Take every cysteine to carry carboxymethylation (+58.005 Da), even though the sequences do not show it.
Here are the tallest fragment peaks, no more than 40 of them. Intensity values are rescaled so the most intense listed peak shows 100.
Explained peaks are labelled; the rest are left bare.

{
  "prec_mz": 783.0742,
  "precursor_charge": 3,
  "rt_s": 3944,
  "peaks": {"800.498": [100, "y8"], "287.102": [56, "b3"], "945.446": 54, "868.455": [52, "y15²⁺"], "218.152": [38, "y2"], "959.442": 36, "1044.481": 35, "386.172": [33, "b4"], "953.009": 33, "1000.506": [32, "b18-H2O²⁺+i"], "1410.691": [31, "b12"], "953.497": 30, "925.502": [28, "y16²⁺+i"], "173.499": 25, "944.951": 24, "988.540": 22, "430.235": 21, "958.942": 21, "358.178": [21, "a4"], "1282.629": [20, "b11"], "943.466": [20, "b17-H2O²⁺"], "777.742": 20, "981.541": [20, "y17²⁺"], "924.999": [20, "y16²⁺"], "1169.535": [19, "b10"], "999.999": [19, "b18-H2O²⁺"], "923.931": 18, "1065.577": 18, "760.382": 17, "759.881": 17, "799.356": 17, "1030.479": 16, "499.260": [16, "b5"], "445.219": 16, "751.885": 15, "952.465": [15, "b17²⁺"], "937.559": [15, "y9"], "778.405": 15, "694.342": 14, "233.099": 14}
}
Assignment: DGNVLLHEM[+31.9898]QIQHPTASLIAK
Match probability: 0.85
Alternatives: anything else (confidence 0.15)
Modifications: dioxidation on M9
Molecular formula: C101H167N29O33S
Error: +0.3 ppm
Backbone bonds with an ion: 10 of 20
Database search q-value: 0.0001
Observed mass: 2346.201 Da

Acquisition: Sample origin: Sus scrofa. Sample details: material: small intestinal submucosa; treatment: decellularized (commercial). Digestion enzyme: trypsin. MS instrument: Orbitrap Fusion.